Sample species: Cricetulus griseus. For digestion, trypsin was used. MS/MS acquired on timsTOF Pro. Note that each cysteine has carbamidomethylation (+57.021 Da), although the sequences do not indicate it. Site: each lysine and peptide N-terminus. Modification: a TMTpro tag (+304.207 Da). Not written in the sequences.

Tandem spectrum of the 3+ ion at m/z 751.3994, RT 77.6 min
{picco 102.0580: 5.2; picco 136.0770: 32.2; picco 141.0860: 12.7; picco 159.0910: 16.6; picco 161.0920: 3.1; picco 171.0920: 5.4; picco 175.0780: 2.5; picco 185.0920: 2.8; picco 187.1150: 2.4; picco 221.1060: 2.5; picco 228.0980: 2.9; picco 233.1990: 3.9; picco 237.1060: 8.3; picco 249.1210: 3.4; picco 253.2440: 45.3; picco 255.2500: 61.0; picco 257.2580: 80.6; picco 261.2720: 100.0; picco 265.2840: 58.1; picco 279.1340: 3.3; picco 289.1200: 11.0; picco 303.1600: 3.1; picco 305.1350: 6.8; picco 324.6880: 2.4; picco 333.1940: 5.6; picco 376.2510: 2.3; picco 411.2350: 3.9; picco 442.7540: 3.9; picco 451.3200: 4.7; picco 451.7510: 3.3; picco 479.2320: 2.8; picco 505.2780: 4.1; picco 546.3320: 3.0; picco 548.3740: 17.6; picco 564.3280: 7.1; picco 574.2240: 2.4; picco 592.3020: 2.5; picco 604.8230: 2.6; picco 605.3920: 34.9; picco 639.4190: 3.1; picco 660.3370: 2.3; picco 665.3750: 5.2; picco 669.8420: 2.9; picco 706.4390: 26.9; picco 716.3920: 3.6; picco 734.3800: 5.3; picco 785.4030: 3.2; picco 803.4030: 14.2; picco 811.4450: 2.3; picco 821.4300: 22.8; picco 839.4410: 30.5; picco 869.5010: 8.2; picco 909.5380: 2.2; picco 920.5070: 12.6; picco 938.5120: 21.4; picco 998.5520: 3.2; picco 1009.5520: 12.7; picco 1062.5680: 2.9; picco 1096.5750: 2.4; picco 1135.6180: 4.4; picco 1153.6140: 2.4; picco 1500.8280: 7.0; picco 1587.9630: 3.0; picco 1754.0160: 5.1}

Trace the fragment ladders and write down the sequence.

For the precursor at m/z 751.3994 in charge state 3+, the neutral mass is 2251.176 Da.

y series, reading in from the C-terminus, initial value water plus a proton (19.018):
y1 451.3200: +432.3022 = K(+304.21)
y2 548.3740: +97.0540 = P
y3 605.3920: +57.0180 = G
y4 706.4390: +101.0470 = T
y5 869.5010: +163.0620 = Y
y6 998.5520: +129.0510 = E
MH+ - last y ion: 1253.63 = an open gap

b series, N-terminal end first, starting from the mass of a proton (1.007):
b1 376.2510: +375.2437 = A with the terminal +304.21
b3 564.3280: +188.0770 = a gap (could be G + M, or S + T, in either order)
b4 665.3750: +101.0470 = T
b6 839.4410: +174.0660 = maybe S + S
b7 938.5120: +99.0710 = V
b8 1009.5520: +71.0400 = A
b9 1096.5750: +87.0230 = S
b10 1153.6140: +57.0390 = G

The complement of y 998.5520 lies 101.02 from b 1153.6140: T

That gives A[188.0770]T[174.0660]VASGTEYTGPK; these steps do not settle the rest.

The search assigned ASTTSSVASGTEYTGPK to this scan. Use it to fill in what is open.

- ST: calculated 188.080, observed 188.0770
- SS: calculated 174.064, observed 174.0660
Its calculated mass is 2251.183 Da, and the precursor gives 2251.176.

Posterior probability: 99%
Peak labels:
ion	m/z
y1	451.3200
y2	548.3740
y3	605.3920
y4	706.4390
y5	869.5010
y6	998.5520
b1	376.2510
b3	564.3280
b4	665.3750
b6	839.4410
b7	938.5120
b8	1009.5520
b9	1096.5750
b10	1153.6140
y13-H2O^2	785.4030
b6-H2O	821.4300
b7-H2O	920.5070
a6	811.4450
imm. Y	136.0770